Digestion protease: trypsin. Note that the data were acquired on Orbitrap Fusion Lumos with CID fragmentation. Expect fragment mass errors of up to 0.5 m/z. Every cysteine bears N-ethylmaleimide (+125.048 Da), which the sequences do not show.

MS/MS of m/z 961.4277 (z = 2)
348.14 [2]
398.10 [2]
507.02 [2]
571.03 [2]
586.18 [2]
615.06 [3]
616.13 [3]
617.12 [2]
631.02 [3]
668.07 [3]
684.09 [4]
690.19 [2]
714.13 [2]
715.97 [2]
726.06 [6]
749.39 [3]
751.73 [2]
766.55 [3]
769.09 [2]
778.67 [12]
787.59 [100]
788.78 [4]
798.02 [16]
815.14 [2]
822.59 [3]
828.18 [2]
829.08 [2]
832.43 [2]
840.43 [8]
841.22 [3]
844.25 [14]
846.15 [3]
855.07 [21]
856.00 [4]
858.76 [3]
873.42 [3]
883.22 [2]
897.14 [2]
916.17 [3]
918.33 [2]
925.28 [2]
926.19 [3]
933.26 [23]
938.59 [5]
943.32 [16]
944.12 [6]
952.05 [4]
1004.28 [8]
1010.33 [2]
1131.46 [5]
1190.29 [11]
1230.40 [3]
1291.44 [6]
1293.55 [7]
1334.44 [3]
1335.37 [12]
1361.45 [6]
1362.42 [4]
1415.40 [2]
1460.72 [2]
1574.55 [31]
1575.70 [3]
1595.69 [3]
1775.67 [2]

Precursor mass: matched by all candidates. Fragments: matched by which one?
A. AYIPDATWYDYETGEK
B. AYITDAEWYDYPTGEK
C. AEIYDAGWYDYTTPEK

Answer: A, AYIPDATWYDYETGEK. b and y ions with a match: 14 for A, 6 for B and 2 for C.

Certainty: very high
Peaks accounted for:
* 348.14 = b3
* 714.13 = b7-18
* 726.06 = y6
* 778.67 = y13-18(2+)
* 787.59 = y13(2+)
* 841.22 = y7
* 844.25 = y14(2+)
* 918.33 = b8
* 1004.28 = y8
* 1190.29 = y9
* 1291.44 = y10
* 1574.55 = y13
* 1575.70 = y13 M+1
* 1775.67 = b15